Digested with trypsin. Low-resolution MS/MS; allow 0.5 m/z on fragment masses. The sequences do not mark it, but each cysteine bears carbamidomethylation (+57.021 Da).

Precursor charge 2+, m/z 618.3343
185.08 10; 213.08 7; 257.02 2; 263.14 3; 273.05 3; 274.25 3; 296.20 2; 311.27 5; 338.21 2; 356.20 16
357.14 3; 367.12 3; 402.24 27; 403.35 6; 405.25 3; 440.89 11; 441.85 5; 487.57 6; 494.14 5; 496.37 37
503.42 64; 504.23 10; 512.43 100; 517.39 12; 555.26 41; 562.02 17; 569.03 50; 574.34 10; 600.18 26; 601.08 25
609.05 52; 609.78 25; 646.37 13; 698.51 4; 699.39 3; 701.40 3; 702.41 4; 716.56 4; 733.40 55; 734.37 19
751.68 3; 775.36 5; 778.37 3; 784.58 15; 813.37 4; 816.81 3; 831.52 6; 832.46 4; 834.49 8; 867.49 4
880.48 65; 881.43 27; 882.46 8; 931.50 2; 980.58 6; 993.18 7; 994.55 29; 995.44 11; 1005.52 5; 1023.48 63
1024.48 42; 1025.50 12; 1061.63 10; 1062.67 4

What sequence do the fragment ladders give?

For precursor m/z 618.3343 and charge 2+: neutral mass 1234.654 Da.

y series | from C-terminus | start H2O + H+ (19.018):
y(n) 402.24: +383.22 = a stretch that the mass alone does not identify
y(n) 517.39: +115.15 = D
y(n) 646.37: +128.98 = E
y(n) 733.40: +87.03 = S
y(n) 880.48: +147.08 = F
y(n) 1023.48: +143.00 = a stretch that the mass alone does not identify
Last y ion to MH+: 212.18 = maybe D + P, or L/I + V; order not shown

b ladder, starting at 1.007 for a proton, read from the N-terminus:
b2 213.08: +212.07 = maybe D + P, or L/I + V; order not shown
b(n) 356.20: +143.12 = a stretch that the mass alone does not identify
b(n) 503.42: +147.22 = F
b(n) 834.49: +331.07 = a stretch that the mass alone does not identify
b(n) 1061.63: +227.14 = maybe A + R, or K/Q + V, or L/I + N; order not shown
Last b ion to MH+ minus water: 156.02 = R

What the steps support is [gap 212.07][gap 143.12]FSED[gap 227.14]R; they leave the rest open.

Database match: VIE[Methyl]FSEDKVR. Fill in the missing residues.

212.07: VI, 212.152 by calculation
143.12: E[Methyl], 143.058 by calculation
227.14: KV, 227.163 by calculation
The whole peptide comes to 1234.656 Da, against 1234.654 measured.

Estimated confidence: 90%
Assignments: 185.08: a2, 213.08: b2, 338.21: b3-H2O, 356.20: b3, 357.14: b3 isotope, 402.24: y3, 403.35: y3 isotope, 440.89: y7++, 503.42: b4, 504.23: b4 isotope, 512.43: y8++, 517.39: y4, 569.03: y9++, 609.05: precursor-H2O++, 646.37: y5, 701.40: b6-H2O, 733.40: y6, 734.37: y6 isotope, 834.49: b7, 880.48: y7, 881.43: y7 isotope, 1005.52: y8-H2O, 1023.48: y8, 1024.48: y8 isotope, 1061.63: b9, 1062.67: b9 isotope